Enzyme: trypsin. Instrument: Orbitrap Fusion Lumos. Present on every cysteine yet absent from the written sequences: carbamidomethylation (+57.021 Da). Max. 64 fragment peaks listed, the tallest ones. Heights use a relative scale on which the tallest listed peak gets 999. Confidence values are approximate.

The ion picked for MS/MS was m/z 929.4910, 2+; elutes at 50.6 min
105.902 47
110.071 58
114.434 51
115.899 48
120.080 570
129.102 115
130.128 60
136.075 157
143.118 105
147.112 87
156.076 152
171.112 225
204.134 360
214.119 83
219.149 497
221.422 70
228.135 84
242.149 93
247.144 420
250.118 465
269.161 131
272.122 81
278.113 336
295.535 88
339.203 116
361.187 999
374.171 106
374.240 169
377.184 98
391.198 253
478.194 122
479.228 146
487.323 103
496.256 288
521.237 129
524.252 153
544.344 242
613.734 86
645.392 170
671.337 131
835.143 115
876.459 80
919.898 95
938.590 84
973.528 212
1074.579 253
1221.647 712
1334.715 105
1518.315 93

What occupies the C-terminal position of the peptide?
Lysine [K].

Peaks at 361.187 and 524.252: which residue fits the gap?
Peak-to-peak difference 163.065; matches tyrosine (Y), residue mass 163.063.

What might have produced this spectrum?
FVNYIFTNDVTGLAVGK
Conf.: 99%
Also possible: none

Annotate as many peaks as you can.
- 361.187: b3
- 1221.647: y12
- 120.080: Imm-F
- 219.149: a2
- 250.118: internal-NY-CO
- 247.144: b2
- 204.134: y2
- 278.113: internal-NY
- 496.256: a4
- 1074.579: y11
- 391.198: internal-NYI
- 544.344: y6
- 171.112: internal-GL
- 973.528: y10
- 645.392: y7
- 374.240: y4
- 136.075: Imm-Y
- 524.252: b4
- 478.194: internal-FTND
- 129.102: y1-H2O
- 143.118: internal-GL-CO
- 487.323: y5
- 377.184: internal-VNY
- 242.149: internal-GLA
- 147.112: y1
- 228.135: internal-AVG
- 214.119: internal-VN

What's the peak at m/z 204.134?
What appears at m/z 204.134 is y2, namely the last 2 residues (GK), charge 1+.